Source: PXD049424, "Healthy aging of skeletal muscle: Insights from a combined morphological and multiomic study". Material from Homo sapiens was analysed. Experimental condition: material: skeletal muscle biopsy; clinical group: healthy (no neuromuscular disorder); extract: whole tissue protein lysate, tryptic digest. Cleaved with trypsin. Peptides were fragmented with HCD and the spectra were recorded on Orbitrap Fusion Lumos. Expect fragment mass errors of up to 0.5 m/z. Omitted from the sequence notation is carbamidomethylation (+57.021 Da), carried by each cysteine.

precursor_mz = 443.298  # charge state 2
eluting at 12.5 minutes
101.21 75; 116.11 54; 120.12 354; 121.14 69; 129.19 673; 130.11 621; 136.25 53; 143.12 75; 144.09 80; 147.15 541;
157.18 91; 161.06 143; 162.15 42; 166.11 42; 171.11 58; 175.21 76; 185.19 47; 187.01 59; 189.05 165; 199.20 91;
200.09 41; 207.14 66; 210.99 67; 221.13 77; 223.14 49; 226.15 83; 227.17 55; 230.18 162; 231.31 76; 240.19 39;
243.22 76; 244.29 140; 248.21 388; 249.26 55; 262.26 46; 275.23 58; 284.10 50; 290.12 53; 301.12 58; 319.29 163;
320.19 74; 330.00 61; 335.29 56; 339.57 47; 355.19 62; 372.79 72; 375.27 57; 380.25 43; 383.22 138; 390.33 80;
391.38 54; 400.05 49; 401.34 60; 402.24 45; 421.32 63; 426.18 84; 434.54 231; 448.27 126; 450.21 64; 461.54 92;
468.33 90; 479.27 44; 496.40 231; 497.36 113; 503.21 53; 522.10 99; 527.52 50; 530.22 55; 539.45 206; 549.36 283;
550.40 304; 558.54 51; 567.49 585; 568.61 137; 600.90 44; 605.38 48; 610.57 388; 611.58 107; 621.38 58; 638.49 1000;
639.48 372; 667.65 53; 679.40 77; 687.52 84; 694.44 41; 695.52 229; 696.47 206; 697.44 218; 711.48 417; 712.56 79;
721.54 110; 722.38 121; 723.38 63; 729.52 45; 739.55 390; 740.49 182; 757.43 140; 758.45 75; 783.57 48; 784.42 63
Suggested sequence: RLIIAATK
Probability correct: 0.99
Formula: C40H76N12O10 | Matched intensity: 45% | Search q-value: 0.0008 | Source protein: Titin (TTN, Q8WZ42) | Protein positions: 2675-2682 | Species: Homo sapiens | Measured neutral mass: 884.581 Da
Peak labels:
* 129.19 = a1
* 147.15 = y1
* 230.18 = y2-H2O
* 248.21 = y2
* 319.29 = y3
* 383.22 = b3
* 390.33 = y4
* 434.54 = prec-H2O++
* 496.40 = b4
* 539.45 = a5
* 549.36 = b5-H2O
* 550.40 = b5-NH3
* 567.49 = b5
* 568.61 = b5 M+1
* 638.49 = b6
* 639.48 = b6 M+1
* 721.54 = b7-H2O
* 729.52 = y7
* 739.55 = b7
* 740.49 = b7 M+1